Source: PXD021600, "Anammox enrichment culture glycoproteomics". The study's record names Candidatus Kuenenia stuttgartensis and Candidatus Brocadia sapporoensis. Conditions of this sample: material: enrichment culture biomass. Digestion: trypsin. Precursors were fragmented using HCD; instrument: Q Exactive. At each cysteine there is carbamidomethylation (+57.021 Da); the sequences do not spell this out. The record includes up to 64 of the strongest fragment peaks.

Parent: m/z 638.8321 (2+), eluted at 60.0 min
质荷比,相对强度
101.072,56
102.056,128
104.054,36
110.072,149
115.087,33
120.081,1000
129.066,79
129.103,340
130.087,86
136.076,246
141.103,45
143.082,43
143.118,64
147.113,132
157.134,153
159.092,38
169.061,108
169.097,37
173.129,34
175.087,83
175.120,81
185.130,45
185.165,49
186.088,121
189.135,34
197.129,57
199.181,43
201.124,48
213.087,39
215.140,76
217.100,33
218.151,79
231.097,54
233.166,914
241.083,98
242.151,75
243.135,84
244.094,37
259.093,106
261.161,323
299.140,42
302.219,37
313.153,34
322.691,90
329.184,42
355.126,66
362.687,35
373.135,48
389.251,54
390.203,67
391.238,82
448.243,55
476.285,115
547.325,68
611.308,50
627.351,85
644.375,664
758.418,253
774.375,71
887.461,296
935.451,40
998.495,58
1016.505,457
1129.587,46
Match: FLEENPASSLR[Methyl]
Conf.: 0.85
Monoisotopic mass: 1275.6459 Da; Mass error: +2.9 ppm; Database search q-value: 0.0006; Residues the ladder does not order: none
Labelled peaks: 102.056 (Imm-E), 120.081 (Imm-F), 141.103 (int. PA-CO), 169.097 (int. PA), 173.129 (int. SL-CO), 189.135 (y(1)), 201.124 (int. SL), 215.140 (int. LE-CO), 231.097 (int. EE-CO), 233.166 (a(2)), 241.083 (int. EE-H2O), 243.135 (int. LE), 244.094 (int. EN), 259.093 (int. EE), 261.161 (b(2)), 302.219 (y(2)), 322.691 (y(6)(2+)), 355.126 (int. EEN-H2O), 373.135 (int. EEN), 389.251 (y(3)), 390.203 (b(3)), 476.285 (y(4)), 547.325 (y(5)), 627.351 (y(6)-NH3), 644.375 (y(6)), 758.418 (y(7)), 887.461 (y(8)), 998.495 (y(9)-H2O), 1016.505 (y(9)), 1129.587 (y(10))